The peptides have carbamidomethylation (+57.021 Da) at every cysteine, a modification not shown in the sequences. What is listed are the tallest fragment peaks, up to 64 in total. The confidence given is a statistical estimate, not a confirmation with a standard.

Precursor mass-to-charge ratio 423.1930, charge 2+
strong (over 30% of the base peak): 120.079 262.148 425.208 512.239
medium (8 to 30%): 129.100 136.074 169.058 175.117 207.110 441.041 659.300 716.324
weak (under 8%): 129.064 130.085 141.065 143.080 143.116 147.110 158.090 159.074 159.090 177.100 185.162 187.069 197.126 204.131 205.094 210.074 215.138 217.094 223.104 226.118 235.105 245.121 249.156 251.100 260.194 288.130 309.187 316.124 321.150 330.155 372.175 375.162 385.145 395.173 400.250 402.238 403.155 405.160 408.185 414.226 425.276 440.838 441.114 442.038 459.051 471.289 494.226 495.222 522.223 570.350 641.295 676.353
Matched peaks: 175.117 (y1); 262.148 (y2); 425.208 (y3); 512.239 (y4); 659.300 (y5); 330.155 (y5++); 716.324 (y6); 187.069 (b2); 158.090 (y1-NH3); 245.121 (y2-NH3); 408.185 (y3-NH3); 494.226 (y4-H2O); 641.295 (y5-H2O); 321.150 (y5-H2O++); 169.058 (b2-H2O); 316.124 (b3-H2O); 403.155 (b4-H2O); 159.074 (a2); 177.100 (int(GF-CO)); 205.094 (int(GF)); 207.110 (int(FS-CO)); 217.094 (int(FS-H2O)); 223.104 (int(SY-CO)); 235.105 (int(FS)); 251.100 (int(SY)); 120.079 (imm. F); 136.074 (imm. Y)
Putative peptide: EGFSYSR (prob. 99%)
Molecular formula: C37H52N10O13
Monoisotopic mass: 844.3715 Da
Share of listed intensity explained: 72%
Bond coverage: 6 of 6
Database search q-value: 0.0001
Measured neutral mass: 844.371 Da

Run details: The biological source of the sample is Arabidopsis thaliana. Digestion was done with trypsin. Run on Orbitrap Exploris 480, fragmented with HCD.